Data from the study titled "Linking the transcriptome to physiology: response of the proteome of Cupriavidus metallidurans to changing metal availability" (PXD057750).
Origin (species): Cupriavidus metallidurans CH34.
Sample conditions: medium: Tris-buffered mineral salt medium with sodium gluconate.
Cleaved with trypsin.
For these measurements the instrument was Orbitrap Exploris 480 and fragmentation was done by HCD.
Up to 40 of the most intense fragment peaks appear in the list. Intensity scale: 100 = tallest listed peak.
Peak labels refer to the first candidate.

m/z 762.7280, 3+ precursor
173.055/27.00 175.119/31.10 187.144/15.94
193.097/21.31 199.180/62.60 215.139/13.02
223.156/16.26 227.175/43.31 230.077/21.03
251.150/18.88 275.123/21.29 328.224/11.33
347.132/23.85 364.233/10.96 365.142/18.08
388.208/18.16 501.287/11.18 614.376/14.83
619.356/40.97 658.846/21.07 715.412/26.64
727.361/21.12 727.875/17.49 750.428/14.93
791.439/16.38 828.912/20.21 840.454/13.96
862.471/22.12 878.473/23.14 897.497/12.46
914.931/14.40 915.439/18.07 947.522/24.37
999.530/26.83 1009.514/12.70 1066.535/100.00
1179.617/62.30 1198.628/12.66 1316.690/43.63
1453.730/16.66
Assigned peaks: b2 173.055, y1 175.119, int TI-CO 187.144, int IL-CO 199.180, int TI 215.139, int IH-CO 223.156, int IL 227.175, b3 230.077, int IH 251.150, int HH 275.123, int TIL 328.224, int LIH 364.233, int IHH 388.208, y5 619.356, y12^2 658.846, y7 791.439, y15^2 840.454, y8 878.473, y17^2 947.522, y9 1009.514, y10 1066.535, y11 1179.617, y13 1453.730
Proposed sequence: GDGYTILIHHIGMSTAPALYR
Confidence in the match: very strong
Runners-up: none found
Modified residues: none | Formula: C103H160N28O29S | Calculated monoisotopic mass: 2285.1627 Da | Mass error: -0.2 ppm | Matched intensity: 65% | Cleavages seen: 13 of 20 | Stretches of unproven order: G1-D2, T5-I6, T15-A16, P17-Y20